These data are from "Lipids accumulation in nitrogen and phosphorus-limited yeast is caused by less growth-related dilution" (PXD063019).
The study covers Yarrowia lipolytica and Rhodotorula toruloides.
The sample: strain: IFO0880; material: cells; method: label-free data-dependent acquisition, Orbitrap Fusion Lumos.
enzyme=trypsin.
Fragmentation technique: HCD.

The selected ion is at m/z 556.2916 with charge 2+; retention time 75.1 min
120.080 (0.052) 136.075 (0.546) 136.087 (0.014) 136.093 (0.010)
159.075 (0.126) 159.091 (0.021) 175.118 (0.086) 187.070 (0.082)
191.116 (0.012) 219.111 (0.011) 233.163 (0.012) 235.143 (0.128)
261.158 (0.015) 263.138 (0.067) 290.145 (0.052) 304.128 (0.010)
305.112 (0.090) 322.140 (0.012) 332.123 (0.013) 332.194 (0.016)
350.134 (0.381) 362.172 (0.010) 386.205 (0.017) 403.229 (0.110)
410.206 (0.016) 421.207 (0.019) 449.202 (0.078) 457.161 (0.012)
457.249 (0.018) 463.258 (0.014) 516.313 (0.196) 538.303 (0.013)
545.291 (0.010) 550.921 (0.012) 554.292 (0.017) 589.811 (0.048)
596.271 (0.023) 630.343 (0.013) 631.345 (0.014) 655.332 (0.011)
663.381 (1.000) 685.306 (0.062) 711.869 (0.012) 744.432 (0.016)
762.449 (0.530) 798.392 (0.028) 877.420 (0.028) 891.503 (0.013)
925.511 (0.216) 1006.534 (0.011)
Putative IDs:
1) DAYVFLLDR (99%)
PTMs: none | Calculated monoisotopic mass: 1110.5710 Da | Matched intensity: 88% | Cleavages seen: 7 of 8 | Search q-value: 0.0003 | Neutral mass: 1110.569 Da | Order not shown by the fragments: D1-A2
Labelled peaks: 175.118 = y1 +R, 290.145 = y2 +D, 403.229 = y3 +L, 516.313 = y4 +L, 663.381 = y5 +F, 332.194 = y5 2+, 762.449 = y6 +V, 925.511 = y7 +Y, 463.258 = y7 2+, 187.070 = b2 +DA, 350.134 = b3 +Y, 449.202 = b4 +V, 596.271 = b5 +F, 386.205 = y3-NH3, 744.432 = y6-H2O, 332.123 = b3-H2O, 159.075 = a2, 322.140 = a3, 421.207 = a4, 233.163 = internal FL-CO, 235.143 = internal YV-CO, 261.158 = internal FL, 263.138 = internal YV, 410.206 = internal YVF, 120.080 = imm(F), 136.075 = imm(Y)